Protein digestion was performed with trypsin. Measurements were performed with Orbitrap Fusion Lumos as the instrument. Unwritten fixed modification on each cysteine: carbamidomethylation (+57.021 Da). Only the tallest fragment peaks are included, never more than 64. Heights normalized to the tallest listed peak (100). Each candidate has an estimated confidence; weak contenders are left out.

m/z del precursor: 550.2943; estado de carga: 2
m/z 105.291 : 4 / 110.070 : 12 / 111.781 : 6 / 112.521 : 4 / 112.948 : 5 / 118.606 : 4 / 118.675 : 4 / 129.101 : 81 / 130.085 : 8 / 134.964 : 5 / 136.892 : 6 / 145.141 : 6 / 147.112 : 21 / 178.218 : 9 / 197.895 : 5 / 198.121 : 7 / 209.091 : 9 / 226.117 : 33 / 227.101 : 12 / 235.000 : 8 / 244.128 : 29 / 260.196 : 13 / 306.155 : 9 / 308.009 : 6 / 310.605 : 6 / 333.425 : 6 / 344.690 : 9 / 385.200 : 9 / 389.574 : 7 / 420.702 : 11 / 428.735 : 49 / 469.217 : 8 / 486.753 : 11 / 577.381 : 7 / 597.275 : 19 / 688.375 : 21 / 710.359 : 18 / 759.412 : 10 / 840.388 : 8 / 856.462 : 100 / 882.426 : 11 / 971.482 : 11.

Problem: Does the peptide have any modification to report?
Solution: No, nothing to report.

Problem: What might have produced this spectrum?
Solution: KDPAHYQIK
P(correct): 99%

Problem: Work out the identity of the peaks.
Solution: 110.070 -> imm(H) | 129.101 -> y1-H2O | 130.085 -> y1-NH3 | 147.112 -> y1 | 226.117 -> b2-H2O | 227.101 -> b2-NH3 | 244.128 -> b2 | 260.196 -> y2 | 306.155 -> int(PAH) | 344.690 -> y5 2+ | 420.702 -> b7 2+ | 428.735 -> y7 2+ | 469.217 -> int(PAHY) | 597.275 -> int(PAHYQ) | 688.375 -> y5 | 710.359 -> int(PAHYQI) | 759.412 -> y6 | 840.388 -> b7 | 856.462 -> y7 | 971.482 -> y8

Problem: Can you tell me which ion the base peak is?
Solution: The annotation at m/z 856.462 is y7, which stands for the last 7 residues (PAHYQIK), charge 1+.

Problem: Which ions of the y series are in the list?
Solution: y1, y2, y5, y6, y7 and y8.

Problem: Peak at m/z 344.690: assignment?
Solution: m/z 344.690 is due to y5 2+, that is, the last 5 residues (HYQIK), charge 2+.